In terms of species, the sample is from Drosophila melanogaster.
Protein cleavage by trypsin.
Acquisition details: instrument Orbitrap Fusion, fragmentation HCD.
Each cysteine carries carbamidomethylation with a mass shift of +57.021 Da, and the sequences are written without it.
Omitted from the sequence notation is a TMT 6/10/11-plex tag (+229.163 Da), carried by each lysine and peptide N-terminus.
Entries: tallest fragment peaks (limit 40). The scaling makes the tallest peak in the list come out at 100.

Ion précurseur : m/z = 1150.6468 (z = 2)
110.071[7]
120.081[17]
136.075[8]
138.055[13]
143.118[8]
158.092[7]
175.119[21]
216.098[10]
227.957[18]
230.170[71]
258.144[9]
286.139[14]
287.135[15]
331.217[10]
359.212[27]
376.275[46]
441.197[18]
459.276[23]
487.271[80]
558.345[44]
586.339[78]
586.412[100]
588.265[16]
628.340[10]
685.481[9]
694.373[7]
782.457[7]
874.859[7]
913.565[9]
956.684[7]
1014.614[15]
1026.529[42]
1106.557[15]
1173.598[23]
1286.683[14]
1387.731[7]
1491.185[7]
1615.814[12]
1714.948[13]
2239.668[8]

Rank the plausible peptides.
EQVPVEDFITNNVPIK
How sure: 99%

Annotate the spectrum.
y1 +K 376.275, y3 +PI 586.412, y4 +V 685.481, y6 +NN 913.565, y7 +T 1014.614, y13 1714.948, b1 +E 359.212, b2 +Q 487.271, b3 +V 586.339, b5 +PV 782.457, b7 +ED 1026.529, b8 +F 1173.598, b9 +I 1286.683, b10 +T 1387.731, b12 +NN 1615.814, a1 331.217, a2 459.276, a3 558.345, int(TN) 216.098, int(PVED) 441.197, int(PVEDF) 588.265, imm F 120.081, intact tag 230.170